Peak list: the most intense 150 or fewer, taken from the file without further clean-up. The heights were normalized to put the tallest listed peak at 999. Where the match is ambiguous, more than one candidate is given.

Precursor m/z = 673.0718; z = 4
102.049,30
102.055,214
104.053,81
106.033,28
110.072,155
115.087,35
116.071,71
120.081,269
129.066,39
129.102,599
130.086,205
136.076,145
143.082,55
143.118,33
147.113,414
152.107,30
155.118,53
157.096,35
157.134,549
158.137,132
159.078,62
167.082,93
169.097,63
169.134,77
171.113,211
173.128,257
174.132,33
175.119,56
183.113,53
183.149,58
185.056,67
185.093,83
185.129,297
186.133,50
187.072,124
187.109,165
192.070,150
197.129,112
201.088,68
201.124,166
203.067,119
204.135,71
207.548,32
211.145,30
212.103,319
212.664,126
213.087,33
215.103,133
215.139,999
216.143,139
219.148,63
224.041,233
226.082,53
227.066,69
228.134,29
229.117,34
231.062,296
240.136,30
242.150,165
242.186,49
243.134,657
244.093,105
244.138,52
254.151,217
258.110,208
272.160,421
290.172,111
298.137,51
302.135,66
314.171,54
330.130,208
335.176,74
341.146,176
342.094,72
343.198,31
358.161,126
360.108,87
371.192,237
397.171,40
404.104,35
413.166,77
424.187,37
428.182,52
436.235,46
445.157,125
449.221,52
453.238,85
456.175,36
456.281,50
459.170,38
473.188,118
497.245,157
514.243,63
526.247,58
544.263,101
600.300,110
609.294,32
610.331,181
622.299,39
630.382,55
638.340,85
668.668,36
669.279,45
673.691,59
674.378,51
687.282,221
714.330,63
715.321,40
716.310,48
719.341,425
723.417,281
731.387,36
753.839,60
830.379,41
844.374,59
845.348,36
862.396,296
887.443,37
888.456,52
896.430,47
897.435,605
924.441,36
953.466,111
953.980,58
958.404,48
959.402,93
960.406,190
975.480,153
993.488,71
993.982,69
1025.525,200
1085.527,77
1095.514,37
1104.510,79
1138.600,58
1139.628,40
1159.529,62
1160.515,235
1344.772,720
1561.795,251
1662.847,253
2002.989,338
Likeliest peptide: LEDDVDPNETTGQHLKPAEFYE(+14.02)K
Match confidence: 0.90
PTMs: methylation on E22
Matched intensity: 41%
Backbone bonds with an ion: 14 of 22
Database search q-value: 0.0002
Order not shown by the fragments: L1-E2, V5-D6, N8-E9, T11-Q13, H14-L15, P17-E19
Identified fragments: a2 215.139, b2 243.134, y7 897.435, y1-18 129.102, y2-18 272.160, y1 147.113, y17 2002.989, Imm-F 120.081, y14 1662.847, y13 1561.795, b6 687.282, Imm-E 102.055, DDV internal 330.130, y1-17 130.086, y8 1025.525, PNE internal 341.146, Imm-H 110.072, Imm-Y 136.076, a2 iso1 216.143, b3 358.161, DDVD internal 445.157, b4 473.188, y2 290.172, y16^2 953.466, y4 600.300, y3 453.238, y10^2 638.340, y17-17^2 993.488, y17-17^2 iso1 993.982, y7^2 449.221, b2 iso1 244.138, PAE internal 298.137, b6-18 669.279, EDDV internal 459.170, y15-18^2 887.443, DPNE internal 456.175

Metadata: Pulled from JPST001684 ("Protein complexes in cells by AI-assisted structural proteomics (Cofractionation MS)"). Origin (species): Bacillus subtilis subsp. subtilis str. 168. Sample conditions: strain: 168. Protein digestion was performed with trypsin. Run on Q Exactive.